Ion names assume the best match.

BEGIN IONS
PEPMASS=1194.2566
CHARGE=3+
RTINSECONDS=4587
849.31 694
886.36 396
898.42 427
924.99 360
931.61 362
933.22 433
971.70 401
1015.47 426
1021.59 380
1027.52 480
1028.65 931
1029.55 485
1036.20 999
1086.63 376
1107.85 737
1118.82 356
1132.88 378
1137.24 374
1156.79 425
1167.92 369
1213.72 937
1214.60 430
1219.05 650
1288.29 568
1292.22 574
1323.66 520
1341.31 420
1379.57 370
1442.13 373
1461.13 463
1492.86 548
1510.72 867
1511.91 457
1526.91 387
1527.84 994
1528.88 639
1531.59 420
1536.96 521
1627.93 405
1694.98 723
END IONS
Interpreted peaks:
- b17-H2O++, 933.22
- y9, 971.70
- y10, 1028.65
- y10 M+1, 1029.55
- y20++, 1036.20
- y11, 1156.79
- y12, 1213.72
- y12 M+1, 1214.60
- b14 or b29++, 1510.72
- y15, 1528.88
- y16, 1627.93
Possible peptides:
  YSIGGLSPNSEYEIWVSAVN[+0.9840]SIGQGPPSESVVTR: 35%
  YSIGGLSPNSEYEIWVSAVNSIGQ[+0.9840]GPPSESVVTR: 10%
  something else: 55%
Observed mass: 3579.748 Da

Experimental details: The study's record names Mus musculus and Rattus norvegicus. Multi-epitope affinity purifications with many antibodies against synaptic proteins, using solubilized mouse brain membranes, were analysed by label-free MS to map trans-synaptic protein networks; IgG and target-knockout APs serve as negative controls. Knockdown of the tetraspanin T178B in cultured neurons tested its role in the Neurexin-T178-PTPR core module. Sample conditions: material: brain membrane fraction; treatment: affinity purification with anti-NRX1-3; method: Orbitrap Elite, CID top10. Enzyme used for proteolysis: trypsin. Fragmentation: CID. Fragment tolerance: 0.5 m/z.